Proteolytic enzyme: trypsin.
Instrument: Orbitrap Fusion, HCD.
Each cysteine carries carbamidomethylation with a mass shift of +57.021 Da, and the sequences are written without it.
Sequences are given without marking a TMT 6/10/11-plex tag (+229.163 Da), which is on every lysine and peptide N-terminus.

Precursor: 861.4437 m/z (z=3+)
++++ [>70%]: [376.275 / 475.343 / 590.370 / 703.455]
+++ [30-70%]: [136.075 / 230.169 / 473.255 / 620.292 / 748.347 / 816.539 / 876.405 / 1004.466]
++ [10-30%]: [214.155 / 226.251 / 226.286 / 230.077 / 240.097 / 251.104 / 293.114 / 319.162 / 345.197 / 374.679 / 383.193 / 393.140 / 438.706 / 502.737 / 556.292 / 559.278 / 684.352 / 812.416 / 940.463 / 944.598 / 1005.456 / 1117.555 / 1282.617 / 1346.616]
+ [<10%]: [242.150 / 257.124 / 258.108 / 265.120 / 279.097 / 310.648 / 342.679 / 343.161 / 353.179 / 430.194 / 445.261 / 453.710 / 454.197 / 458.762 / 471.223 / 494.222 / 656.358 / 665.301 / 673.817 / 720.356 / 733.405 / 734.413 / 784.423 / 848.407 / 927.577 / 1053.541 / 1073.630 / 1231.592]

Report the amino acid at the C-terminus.
K (lysine).

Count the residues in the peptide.
17 residues long.

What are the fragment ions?
376.28 -> y1 +K | 475.34 -> y2 +V | 590.37 -> y3 +D | 703.46 -> y4 +L | 816.54 -> y5 +L | 944.60 -> y6 +Q | 1073.63 -> y7 +E | 345.20 -> b1 +D | 473.26 -> b2 +Q | 620.29 -> b3 +M(ox) | 748.35 -> b4 +Q | 876.41 -> b5 +Q | 1004.47 -> b6 +Q | 1117.56 -> b7 +L | 1231.59 -> b8 +N | 1346.62 -> b9 +D | 927.58 -> y6-NH3 | 556.29 -> b3-CH4SO | 684.35 -> b4-CH4SO | 940.46 -> b6-CH4SO | 1282.62 -> b9-CH4SO | 445.26 -> a2 | 720.36 -> a4 | 848.41 -> a5 | 214.16 -> int QL-CO | 230.08 -> int ND | 240.10 -> int EQ-H2O | 242.15 -> int QL | 251.10 -> int DY-CO | 257.12 -> int QQ | 258.11 -> int EQ | 265.12 -> int YE-CO | 279.10 -> int DY | 293.11 -> int YE | 343.16 -> int LND | 393.14 -> int NDY | 471.22 -> int QLND | 136.08 -> Imm-Y | 230.17 -> intact tag

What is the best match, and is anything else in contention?
DQM(ox)QQQLNDYEQLLDVK 99%